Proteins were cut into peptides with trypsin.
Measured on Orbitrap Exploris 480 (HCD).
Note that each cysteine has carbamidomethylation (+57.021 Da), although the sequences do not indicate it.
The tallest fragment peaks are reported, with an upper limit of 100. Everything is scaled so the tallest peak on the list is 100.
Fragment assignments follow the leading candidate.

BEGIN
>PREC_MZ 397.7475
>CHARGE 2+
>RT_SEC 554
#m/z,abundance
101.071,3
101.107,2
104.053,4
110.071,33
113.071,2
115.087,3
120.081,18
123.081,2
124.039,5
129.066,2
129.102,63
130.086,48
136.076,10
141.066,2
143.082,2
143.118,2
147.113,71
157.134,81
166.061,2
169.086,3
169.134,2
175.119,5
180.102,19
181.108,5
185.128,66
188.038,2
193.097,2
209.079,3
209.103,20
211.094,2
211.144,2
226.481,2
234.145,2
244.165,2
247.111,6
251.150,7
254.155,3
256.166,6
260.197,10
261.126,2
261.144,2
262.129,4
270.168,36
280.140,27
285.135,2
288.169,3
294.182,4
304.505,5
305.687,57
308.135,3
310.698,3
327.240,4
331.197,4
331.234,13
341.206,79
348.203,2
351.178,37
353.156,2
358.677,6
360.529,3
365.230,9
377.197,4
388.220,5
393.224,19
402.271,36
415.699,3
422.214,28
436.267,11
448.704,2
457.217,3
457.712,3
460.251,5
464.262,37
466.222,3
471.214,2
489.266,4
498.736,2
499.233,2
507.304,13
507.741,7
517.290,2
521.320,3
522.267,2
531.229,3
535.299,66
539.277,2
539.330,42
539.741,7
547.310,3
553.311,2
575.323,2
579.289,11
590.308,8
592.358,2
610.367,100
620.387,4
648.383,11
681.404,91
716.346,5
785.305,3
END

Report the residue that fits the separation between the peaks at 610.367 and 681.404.
The peaks are 71.037 apart, matching alanine (A) with residue mass 71.037.

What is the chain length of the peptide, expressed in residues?
Peptide length = 8 residues.

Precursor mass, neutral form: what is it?
793.480 Da, calculated as (m/z − 1.00728) × 2.

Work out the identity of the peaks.
immonium K 101.107
immonium H 110.071
int AA-CO 115.087
y1-H2O 129.102
y1-NH3 130.086
int AA 143.082
y1 147.113
a2 157.134
int AH-CO 181.108
b2 185.128
int AH 209.103
b3 256.166
y2 260.197
y5^2 270.168
int AAH 280.140
y6^2 305.687
y3 331.234
y7^2 341.206
int AAHA 351.178
a4 365.230
b4 393.224
y4 402.271
a5 436.267
b5 464.262
a6 507.304
b6-H2O 517.290
b6 535.299
y5 539.330
y6 610.367
a7 620.387
b7 648.383
y7 681.404

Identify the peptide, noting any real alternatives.
LAAHAAIK (high)